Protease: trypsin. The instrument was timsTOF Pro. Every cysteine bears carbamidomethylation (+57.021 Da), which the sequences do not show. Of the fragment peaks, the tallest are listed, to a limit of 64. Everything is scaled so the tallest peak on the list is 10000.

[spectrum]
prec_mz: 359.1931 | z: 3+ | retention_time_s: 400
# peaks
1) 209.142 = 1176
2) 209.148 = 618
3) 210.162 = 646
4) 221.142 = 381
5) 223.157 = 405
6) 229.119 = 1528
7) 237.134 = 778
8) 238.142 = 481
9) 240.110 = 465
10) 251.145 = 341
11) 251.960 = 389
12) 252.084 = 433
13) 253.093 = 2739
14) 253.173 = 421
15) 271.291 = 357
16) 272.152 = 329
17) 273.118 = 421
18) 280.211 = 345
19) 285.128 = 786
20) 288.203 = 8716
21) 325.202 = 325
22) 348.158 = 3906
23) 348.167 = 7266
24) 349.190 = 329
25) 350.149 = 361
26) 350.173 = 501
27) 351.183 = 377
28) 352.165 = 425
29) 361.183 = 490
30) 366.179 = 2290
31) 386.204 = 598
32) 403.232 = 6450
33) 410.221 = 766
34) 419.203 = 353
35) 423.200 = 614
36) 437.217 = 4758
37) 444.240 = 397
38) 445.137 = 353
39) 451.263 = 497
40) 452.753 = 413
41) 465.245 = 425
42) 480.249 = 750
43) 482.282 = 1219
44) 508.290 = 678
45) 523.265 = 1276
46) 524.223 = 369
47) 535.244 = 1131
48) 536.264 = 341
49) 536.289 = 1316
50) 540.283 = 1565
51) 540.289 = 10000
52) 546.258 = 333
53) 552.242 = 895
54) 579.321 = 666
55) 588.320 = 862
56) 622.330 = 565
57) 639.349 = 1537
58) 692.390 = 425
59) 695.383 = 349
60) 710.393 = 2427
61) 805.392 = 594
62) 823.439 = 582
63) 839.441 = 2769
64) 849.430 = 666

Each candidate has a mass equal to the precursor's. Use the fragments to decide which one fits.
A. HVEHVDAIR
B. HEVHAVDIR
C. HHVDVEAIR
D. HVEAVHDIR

Option: D; peptide: HVEAVHDIR. Totals of matched b and y ions: 5 for A, 4 for B, 1 for C and 10 for D.

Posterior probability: 0.99
Annotation:
- a2, 209.142
- internal VE, 229.119
- b2, 237.134
- internal HD, 253.093
- y2, 288.203
- b3-H2O, 348.167
- internal VHD, 352.165
- b3, 366.179
- y3-NH3, 386.204
- y3, 403.232
- b4-H2O, 419.203
- internal AVHD, 423.200
- b4, 437.217
- internal VHDI, 465.245
- a5, 508.290
- y4-NH3, 523.265
- b5, 536.289
- y4, 540.289
- y5-NH3, 622.330
- y5, 639.349
- y6-H2O, 692.390
- y6, 710.393
- y7, 839.441